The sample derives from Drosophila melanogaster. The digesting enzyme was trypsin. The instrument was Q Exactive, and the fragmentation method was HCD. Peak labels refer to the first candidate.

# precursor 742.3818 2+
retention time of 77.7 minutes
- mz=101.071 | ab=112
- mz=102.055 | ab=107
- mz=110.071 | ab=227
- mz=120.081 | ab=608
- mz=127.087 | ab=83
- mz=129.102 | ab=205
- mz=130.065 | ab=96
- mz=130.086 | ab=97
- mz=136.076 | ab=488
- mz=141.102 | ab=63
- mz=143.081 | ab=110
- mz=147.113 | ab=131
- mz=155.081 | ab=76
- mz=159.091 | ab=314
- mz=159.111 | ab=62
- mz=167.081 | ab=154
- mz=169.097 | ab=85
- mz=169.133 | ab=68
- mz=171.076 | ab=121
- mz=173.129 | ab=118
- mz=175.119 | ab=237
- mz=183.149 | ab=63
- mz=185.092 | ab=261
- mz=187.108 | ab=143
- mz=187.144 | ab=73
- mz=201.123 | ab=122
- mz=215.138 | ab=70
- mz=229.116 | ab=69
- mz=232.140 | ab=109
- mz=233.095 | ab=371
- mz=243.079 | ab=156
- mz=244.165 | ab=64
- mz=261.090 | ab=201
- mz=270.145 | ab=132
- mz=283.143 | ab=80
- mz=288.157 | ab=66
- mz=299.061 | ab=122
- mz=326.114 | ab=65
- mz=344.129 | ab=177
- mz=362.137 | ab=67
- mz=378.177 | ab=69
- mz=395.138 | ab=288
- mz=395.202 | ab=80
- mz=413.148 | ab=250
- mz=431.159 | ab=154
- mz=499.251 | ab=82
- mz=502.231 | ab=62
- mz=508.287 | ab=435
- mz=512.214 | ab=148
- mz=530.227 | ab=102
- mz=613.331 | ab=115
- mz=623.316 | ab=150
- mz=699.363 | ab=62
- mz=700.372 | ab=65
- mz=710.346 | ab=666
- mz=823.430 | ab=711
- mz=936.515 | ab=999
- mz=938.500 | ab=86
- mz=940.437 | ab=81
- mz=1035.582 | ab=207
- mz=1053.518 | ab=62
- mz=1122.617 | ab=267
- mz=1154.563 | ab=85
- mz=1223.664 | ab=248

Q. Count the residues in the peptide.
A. Its length is 13 residues.

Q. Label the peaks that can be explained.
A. 175.119 = y1 | 232.140 = y2 | 395.202 = y3 | 508.287 = y4 | 623.316 = y5 | 710.346 = y6 | 823.430 = y7 | 936.515 = y8 | 1035.582 = y9 | 1122.617 = y10 | 1223.664 = y11 | 261.090 = b2 | 362.137 = b3 | 378.177 = y3-NH3 | 243.079 = b2-H2O | 344.129 = b3-H2O | 431.159 = b4-H2O | 530.227 = b5-H2O | 102.055 = a1 | 233.095 = a2 | 159.111 = int. SV-CO | 169.097 = int. SV-H2O | 173.129 = int. IS-CO | 187.108 = int. SV | 201.123 = int. IS | 229.116 = int. DL | 270.145 = int. TSV-H2O | 288.157 = int. TSV | 136.076 = imm Y

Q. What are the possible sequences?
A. EMTSVLISDLYGR
ID confidence: probable, 90%

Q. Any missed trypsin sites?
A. Missed sites: 0.

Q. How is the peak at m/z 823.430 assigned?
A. The peak at m/z 823.430 comes from y7, that is, the last 7 residues (ISDLYGR), charge 1+.

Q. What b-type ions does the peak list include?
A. b2 and b3.